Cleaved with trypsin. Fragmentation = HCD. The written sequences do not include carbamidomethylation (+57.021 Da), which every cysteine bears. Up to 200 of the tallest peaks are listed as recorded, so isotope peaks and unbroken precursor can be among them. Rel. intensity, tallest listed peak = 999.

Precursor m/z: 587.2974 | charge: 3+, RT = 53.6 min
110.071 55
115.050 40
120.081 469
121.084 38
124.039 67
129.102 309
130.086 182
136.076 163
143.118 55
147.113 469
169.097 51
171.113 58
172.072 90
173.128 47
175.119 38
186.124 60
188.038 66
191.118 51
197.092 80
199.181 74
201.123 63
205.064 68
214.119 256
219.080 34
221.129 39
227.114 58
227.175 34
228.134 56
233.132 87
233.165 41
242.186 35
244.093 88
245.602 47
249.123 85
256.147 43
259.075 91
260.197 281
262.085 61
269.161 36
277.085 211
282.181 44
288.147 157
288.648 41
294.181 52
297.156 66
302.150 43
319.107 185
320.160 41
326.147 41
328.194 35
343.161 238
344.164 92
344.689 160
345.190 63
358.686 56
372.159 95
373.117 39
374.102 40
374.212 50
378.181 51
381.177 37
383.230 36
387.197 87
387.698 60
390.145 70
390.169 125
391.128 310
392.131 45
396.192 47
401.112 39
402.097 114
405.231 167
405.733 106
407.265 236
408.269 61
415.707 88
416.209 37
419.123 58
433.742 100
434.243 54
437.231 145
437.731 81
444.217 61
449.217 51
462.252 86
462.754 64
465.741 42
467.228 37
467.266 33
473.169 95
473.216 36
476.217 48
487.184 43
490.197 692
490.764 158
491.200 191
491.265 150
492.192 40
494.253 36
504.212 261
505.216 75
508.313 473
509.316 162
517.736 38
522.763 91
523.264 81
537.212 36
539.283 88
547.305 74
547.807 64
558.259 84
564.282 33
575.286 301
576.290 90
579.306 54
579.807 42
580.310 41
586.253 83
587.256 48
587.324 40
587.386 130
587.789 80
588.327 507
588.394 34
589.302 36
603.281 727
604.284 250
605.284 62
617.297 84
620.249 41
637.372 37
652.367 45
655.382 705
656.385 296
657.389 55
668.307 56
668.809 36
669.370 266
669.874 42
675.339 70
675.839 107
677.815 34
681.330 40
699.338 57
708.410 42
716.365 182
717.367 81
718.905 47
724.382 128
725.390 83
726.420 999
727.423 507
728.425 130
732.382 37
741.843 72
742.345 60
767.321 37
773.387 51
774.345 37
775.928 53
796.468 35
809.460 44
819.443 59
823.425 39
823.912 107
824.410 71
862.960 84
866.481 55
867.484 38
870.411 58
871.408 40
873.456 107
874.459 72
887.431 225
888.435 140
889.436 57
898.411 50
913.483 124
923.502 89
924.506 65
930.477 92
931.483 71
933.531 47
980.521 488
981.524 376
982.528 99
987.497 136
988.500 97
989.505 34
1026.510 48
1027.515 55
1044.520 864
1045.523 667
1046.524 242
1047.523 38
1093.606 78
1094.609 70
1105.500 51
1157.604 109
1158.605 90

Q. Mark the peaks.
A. int GG (115.050) | F immonium (120.081) | F immonium iso1 (121.084) | y1-18 (129.102) | y1-17 (130.086) | Y immonium (136.076) | int IG-28 (143.118) | y1 (147.113) | int IG (171.113) | int GGG (172.072) | a2 (186.124) | b2-17 (197.092) | int II-28 (199.181) | b2 (214.119) | int TF-28 (221.129) | int II (227.175) | int IGG (228.134) | y2-18 (242.186) | int NE (244.093) | int TF (249.123) | int EM[Oxidation]-18 (259.075) | y2 (260.197) | int EM[Oxidation] (277.085) | b3 (343.161) | b3 iso1 (344.164) | int EM[Oxidation]I-18 (372.159) | int NEM[Oxidation]-18 (373.117) | int M[Oxidation]II (374.212) | int EM[Oxidation]I (390.169) | int NEM[Oxidation] (391.128) | int NEM[Oxidation] iso1 (392.131) | y3 (407.265) | y3 iso1 (408.269) | y7(2+) (437.231) | y7(2+) iso1 (437.731) | y8(2+) (465.741) | b4-17 (473.169) | b4 (490.197) | b4 iso1 (491.200) | y9(2+) (494.253) | int NEM[Oxidation]I (504.212) | int NEM[Oxidation]I iso1 (505.216) | y4 (508.313) | y4 iso1 (509.316) | y10(2+) (522.763) | y10(2+) iso1 (523.264) | b5-64 (539.283) | a5 (575.286) | a5 iso1 (576.290) | y11(2+) (579.306) | y11(2+) iso1 (579.807) | y11(2+) iso2 (580.310) | b5 (603.281) | b5 iso1 (604.284) | b5 iso2 (605.284) | b6-64 (652.367) | b6-17 (699.338) | b6 (716.365) | b6 iso1 (717.367) | b7 (773.387) | b9-17 (870.411) | b9-17 iso1 (871.408) | y7 (873.456) | y7 iso1 (874.459) | b9 (887.431) | b9 iso1 (888.435) | b9 iso2 (889.436) | y8 (930.477) | y8 iso1 (931.483) | y9 (987.497) | y9 iso1 (988.500) | y9 iso2 (989.505) | y10-18 (1026.510) | y10-18 iso1 (1027.515) | y10 (1044.520) | y10 iso1 (1045.523) | y10 iso2 (1046.524) | y10 iso3 (1047.523) | y11 (1157.604) | y11 iso1 (1158.605)

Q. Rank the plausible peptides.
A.
- VNEM[Oxidation]IIGGGMAYTFLK (secure, 99%)